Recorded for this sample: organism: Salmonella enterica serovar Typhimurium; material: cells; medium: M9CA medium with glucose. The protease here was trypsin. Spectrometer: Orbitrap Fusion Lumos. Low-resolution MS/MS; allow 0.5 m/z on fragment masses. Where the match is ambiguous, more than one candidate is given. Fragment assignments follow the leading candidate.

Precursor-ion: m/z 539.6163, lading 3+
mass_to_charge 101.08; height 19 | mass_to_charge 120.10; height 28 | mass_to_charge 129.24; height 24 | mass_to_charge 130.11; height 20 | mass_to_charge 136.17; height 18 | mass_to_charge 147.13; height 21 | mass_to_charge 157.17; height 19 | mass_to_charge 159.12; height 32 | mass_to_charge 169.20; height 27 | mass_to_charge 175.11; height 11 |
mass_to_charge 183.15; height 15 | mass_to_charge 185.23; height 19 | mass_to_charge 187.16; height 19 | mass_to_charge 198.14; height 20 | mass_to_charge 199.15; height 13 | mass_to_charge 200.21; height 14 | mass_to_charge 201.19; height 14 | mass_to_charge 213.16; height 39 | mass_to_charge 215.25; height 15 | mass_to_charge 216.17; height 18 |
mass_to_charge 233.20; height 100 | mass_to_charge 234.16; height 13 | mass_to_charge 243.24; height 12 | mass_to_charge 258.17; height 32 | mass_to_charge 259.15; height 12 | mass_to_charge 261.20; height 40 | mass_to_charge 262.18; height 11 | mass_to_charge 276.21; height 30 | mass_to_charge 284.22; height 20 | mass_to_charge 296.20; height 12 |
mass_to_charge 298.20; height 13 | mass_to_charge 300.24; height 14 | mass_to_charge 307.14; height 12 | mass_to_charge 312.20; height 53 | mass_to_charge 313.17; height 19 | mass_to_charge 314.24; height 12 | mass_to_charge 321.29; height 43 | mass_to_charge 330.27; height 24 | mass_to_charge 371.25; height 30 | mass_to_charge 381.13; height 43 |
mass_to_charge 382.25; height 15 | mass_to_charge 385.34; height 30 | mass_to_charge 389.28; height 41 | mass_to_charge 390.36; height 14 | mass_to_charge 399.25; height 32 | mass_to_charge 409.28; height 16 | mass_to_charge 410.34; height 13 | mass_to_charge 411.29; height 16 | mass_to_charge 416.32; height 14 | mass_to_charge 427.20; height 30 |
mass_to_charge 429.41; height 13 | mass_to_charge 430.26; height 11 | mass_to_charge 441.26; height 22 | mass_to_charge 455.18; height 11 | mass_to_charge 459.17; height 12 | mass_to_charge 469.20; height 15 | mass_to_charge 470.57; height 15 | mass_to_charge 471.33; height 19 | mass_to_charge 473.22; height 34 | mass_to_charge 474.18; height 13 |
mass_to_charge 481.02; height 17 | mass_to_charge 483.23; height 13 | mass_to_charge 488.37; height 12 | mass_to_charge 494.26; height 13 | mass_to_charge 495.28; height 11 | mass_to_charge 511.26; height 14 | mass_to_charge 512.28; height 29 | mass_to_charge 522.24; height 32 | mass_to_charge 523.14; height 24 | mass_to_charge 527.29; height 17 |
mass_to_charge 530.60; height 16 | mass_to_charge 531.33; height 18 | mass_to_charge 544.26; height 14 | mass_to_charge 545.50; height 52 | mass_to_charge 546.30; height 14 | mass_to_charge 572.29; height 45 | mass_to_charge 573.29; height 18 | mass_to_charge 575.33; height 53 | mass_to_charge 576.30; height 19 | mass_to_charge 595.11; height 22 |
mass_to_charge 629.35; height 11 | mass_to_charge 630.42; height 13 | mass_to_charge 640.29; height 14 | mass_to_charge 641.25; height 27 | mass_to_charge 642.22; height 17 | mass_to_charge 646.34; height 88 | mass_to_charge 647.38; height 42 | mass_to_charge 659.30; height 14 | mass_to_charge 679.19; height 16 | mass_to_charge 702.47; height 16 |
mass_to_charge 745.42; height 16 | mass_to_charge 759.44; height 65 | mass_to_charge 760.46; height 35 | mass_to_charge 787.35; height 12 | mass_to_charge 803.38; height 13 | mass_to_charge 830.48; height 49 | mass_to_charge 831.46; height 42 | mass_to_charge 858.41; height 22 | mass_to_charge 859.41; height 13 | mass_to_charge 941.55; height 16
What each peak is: {"120.10": "a1", "147.13": "y1", "159.12": "immonium W", "233.20": "a2", "261.20": "b2", "276.21": "y2", "371.25": "y3-H2O", "385.34": "b7-H2O^2+", "389.28": "y3", "390.36": "y3 isotope", "455.18": "b4-H2O", "473.22": "b4", "474.18": "b4 isotope", "522.24": "b10^2+", "572.29": "b5", "573.29": "b5 isotope", "575.33": "y4", "576.30": "y4 isotope", "629.35": "y5-NH3", "630.42": "y11^2+", "646.34": "y5", "647.38": "y5 isotope", "659.30": "b6", "759.44": "y6", "760.46": "y6 isotope", "787.35": "b7", "830.48": "y7", "858.41": "b8", "859.41": "b8 isotope"}
Candidates, best first:
  M(+15.99)IPDVSQALAWLEK [99%]
PTMs: oxidation on M1
Elemental formula: C73H117N17O22S
Monoisotopic mass: 1615.8280 Da
Precursor mass error: -0.6 ppm
Explained intensity: 41%
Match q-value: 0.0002
Measured neutral mass: 1615.827 Da
Residues the ladder does not order: M1-I2